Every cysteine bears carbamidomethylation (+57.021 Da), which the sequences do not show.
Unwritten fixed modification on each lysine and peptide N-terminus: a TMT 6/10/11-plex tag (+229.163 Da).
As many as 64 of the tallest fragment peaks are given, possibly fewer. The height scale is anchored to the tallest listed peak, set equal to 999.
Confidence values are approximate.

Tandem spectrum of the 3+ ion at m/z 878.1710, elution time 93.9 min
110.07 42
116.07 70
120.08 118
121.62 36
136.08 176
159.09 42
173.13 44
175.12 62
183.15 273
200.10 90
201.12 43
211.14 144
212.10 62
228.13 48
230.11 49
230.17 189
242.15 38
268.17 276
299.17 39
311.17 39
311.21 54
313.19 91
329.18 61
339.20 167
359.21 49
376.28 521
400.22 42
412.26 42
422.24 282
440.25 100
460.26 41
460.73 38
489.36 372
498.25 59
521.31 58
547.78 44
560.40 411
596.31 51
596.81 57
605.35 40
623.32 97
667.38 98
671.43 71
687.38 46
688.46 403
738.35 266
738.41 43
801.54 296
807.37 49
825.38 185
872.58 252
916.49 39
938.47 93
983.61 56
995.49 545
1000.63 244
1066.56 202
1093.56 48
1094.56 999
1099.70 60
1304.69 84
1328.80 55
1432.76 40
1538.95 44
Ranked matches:
#1 ETYN[Deamidated]SLGVPIGATVQAIQAIK, 99%
PTMs: deamidation on N4
Chemical formula: C113[13C]8H200N26[15N]2O36
Theoretical neutral mass: 2631.4889 Da
Precursor error: +0.9 ppm
Intensity explained: 85%
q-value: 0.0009
From protein: Allophycocyanin beta chain (apcB, P06113)
Location: 114-134
Order not shown by the fragments: P9-I10, G11-A12
Peak identities: 136.08 (imm(Y)), 173.13 (int SL-CO), 183.15 (int PI-CO), 200.10 (int QA), 201.12 (int SL), 211.14 (int PI), 212.10 (int GAT-H2O), 228.13 (int VQ), 230.11 (int GAT), 230.17 (tag ion), 242.15 (int IQ), 268.17 (int PIG), 299.17 (int VQA), 311.17 (int TVQ-H2O), 313.19 (int QAI), 329.18 (int TVQ), 339.20 (int PIGA), 359.21 (b1), 376.28 (y1), 400.22 (int ATVQ), 412.26 (int VQAI), 440.25 (int PIGAT), 460.26 (b2), 489.36 (y2), 560.40 (y3), 623.32 (b3), 671.43 (y4-NH3), 688.46 (y4), 738.35 (b4), 801.54 (y5), 807.37 (b5-H2O), 825.38 (b5), 872.58 (y6), 938.47 (b6), 983.61 (y7-NH3), 995.49 (b7), 1000.63 (y7), 1066.56 (a8), 1094.56 (b8), 1099.70 (y8), 1304.69 (b10), 1328.80 (y11), 1432.76 (b12), 1538.95 (y13)

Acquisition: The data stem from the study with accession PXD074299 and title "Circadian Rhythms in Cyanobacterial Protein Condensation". Organism(s): Synechococcus elongatus PCC 7942 = FACHB-805. The sample: strain: PCC 7942; time: dawn; extract: soluble supernatant fraction. Digestion: trypsin. The instrument in this experiment was Orbitrap Fusion Lumos; ions were fragmented by HCD.